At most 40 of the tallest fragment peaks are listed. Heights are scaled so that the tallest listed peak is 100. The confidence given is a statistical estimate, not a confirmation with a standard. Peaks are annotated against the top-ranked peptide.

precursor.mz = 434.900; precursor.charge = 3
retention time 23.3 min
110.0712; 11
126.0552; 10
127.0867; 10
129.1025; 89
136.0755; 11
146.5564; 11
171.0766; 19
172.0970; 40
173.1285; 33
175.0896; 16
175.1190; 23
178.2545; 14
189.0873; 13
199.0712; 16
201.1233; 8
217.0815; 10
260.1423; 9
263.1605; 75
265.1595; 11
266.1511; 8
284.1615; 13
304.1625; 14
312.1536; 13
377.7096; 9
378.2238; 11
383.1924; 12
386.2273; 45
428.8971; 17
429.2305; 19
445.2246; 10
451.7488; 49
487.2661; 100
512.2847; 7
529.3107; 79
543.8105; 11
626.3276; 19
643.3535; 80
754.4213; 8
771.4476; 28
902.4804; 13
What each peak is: y1 +R (175.1190) | y2 +E (304.1625) | y4 +PK (529.3107) | y4²⁺ (265.1595) | y5 +N (643.3535) | y6 +K (771.4476) | y6²⁺ (386.2273) | y7 +M (902.4804) | y7²⁺ (451.7488) | y8²⁺ +A (487.2661) | y9²⁺ +I (543.8105) | b2 +ES (217.0815) | y4-NH3 (512.2847) | y5-NH3 (626.3276) | y6-NH3 (754.4213) | y6-NH3²⁺ (377.7096) | b2-H2O (199.0712) | b3-H2O (312.1536) | b4-H2O (383.1924) | a2 (189.0873) | precursor-H2O³⁺ (428.8971) | internal SI-CO (173.1285) | internal SI (201.1233) | internal MK (260.1423) | internal AMKN (445.2246) | precursor-H2O³⁺ iso1 (429.2305)
Proposed sequence: ESIAMKNPKER (99%)
Formula: C54H95N17O18S
Monoisotopic mass: 1301.6762 Da
Backbone bonds with an ion: 8 of 10
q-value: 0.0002
From protein: Structural maintenance of chromosomes protein 1A (SMC1A, Q14683)
Location: 141-151
Organism: Homo sapiens
Order not shown by the fragments: E1-S2, P8-K9

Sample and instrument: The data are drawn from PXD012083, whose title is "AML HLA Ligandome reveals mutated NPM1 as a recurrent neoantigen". Taxonomy: Homo sapiens. Experimental condition: clinical group: acute myeloid leukemia; extract: HLA-bound peptides (immunoprecipitation). Protease treatment was omitted before the peptides were measured. MS2 fragmentation method: HCD.